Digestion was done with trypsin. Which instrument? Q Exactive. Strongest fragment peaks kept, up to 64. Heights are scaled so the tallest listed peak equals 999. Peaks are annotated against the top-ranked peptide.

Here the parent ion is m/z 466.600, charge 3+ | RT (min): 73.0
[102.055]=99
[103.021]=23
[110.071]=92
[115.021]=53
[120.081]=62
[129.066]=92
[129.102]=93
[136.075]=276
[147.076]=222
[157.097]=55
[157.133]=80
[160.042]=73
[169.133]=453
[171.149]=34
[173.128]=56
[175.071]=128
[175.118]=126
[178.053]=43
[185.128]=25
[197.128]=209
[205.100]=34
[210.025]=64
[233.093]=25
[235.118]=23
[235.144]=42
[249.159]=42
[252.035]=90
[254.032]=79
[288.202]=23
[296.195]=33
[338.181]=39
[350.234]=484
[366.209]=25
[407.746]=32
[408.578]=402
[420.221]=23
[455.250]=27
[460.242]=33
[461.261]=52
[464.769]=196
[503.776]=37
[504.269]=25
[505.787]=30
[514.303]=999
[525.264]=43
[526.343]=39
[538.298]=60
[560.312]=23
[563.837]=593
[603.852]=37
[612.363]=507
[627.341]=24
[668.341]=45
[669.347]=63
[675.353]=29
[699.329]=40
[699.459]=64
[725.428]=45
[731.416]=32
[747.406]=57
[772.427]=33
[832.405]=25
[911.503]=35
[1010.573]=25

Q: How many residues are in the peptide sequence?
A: It contains 13 residues.

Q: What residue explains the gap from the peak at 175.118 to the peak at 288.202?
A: The interval measures 113.084 and matches leucine or isoleucine (L/I), residue mass 113.084.

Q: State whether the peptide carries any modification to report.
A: Negative.

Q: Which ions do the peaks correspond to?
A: 514.303 = y9 2+; 563.837 = y10 2+; 612.363 = y11 2+; 350.234 = y6 2+; 169.133 = internal-PV-CO; 408.578 = y11 3+; 147.076 = a2; 197.128 = internal-PV; 464.769 = y8 2+; 175.071 = b2; 175.118 = y1; 129.102 = internal-GV-CO; 699.459 = y6; 157.097 = internal-GV; 525.264 = internal-PVVND; 699.329 = b7; 526.343 = y4-NH3; 603.852 = y11-NH3 2+; 911.503 = y8-NH3; 296.195 = internal-PVV; 407.746 = y7 2+; 505.787 = y9-NH3 2+; 1010.573 = y9-NH3; 288.202 = y2

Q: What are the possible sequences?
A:
* SSPVVNDGVVRLR - 99%